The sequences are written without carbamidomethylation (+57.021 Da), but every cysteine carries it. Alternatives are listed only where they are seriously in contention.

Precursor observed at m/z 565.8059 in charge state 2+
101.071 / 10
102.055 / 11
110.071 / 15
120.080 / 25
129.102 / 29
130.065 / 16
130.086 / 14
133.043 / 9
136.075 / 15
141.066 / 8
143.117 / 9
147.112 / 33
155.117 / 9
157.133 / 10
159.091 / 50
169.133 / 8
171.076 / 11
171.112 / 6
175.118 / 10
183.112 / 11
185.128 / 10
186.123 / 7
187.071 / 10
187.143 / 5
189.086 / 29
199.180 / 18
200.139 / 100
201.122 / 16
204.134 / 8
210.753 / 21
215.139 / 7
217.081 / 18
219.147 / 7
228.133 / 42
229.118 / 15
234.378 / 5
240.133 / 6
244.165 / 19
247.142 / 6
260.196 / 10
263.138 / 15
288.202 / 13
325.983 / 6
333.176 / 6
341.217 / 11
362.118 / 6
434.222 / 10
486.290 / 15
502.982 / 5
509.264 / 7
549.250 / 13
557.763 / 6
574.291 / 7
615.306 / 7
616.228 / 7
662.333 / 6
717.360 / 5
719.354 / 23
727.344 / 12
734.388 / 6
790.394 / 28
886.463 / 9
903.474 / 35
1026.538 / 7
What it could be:
1. NILAGLDTEGK (high)
Modified residues: none
Chemical formula: C48H83N13O18
Precursor error: -0.6 ppm
Matched intensity: 40%
Cleavage: one end was not made by the enzyme
Order not fixed by the main ion series: N1-I2
Interpreted peaks:
102.06: imm. E
129.10: y1-18
130.09: y1-17
147.11: y1
186.12: y2-18
200.14: a2
204.13: y2
228.13: b2
333.18: y3
341.22: b3
434.22: y4
549.25: y5
662.33: y6
719.35: y7
790.39: y8
903.47: y9

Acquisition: Source species: Actinia fragacea. Conditions of this sample: extract: SDT buffer protein extract, trypsin digest. For digestion, trypsin was used. Measured on Q Exactive HF.